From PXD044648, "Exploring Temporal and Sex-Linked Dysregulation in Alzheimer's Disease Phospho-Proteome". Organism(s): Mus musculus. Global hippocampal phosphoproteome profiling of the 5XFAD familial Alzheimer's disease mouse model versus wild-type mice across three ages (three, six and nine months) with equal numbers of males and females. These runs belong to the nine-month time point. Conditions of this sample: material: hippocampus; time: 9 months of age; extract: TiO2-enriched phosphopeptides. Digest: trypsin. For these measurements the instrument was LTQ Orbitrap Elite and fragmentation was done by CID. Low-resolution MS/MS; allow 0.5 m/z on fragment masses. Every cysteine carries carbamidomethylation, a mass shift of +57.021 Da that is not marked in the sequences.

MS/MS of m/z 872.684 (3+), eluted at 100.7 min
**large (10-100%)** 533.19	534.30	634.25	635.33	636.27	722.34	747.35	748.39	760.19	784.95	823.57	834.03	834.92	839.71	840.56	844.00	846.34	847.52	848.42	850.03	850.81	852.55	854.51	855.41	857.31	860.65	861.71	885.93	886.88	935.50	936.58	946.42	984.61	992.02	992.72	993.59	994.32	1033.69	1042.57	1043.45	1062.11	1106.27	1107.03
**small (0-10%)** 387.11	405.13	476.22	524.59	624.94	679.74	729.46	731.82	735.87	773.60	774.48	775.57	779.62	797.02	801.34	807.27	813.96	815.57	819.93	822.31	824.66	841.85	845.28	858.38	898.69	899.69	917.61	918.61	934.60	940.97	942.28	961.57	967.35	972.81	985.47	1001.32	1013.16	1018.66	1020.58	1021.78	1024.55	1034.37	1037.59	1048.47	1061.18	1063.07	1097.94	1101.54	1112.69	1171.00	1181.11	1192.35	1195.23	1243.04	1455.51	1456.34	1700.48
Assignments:
405.13: y3+
476.22: y4+
533.19: y5+
634.25: y6+
747.35: y7+
846.34: y8+
1048.47: y10+
1455.51: b12+
784.95: b13++
885.93: b15++
935.50: b16++
992.02: b17++
1042.57: b18++
1106.27: b20++
1171.00: b21++
387.11: y3-H2O+
735.87: b13-H3PO4++
801.34: b14-H3PO4++
993.59: b18-H3PO4++
534.30: y5+ isotope
635.33: y6+ isotope
748.39: y7+ isotope
847.52: y8+ isotope
1456.34: b12+ isotope
Candidate sequences:
1. YVEDT[+79.9663]DGSS[+79.9663]PEDLMAVLTGAEEK (40%)
2. YVEDTDGS[+79.9663]S[+79.9663]PEDLMAVLTGAEEK (35%)
3. Y[+79.9663]VEDTDGSS[+79.9663]PEDLMAVLTGAEEK (15%)
4. YVEDT[+79.9663]DGS[+79.9663]SPEDLMAVLTGAEEK (5%)
Same sequence; the site is what is uncertain.
Protein: Reticulon-3 (Rtn3, Q9ES97)
Position in protein: 589-611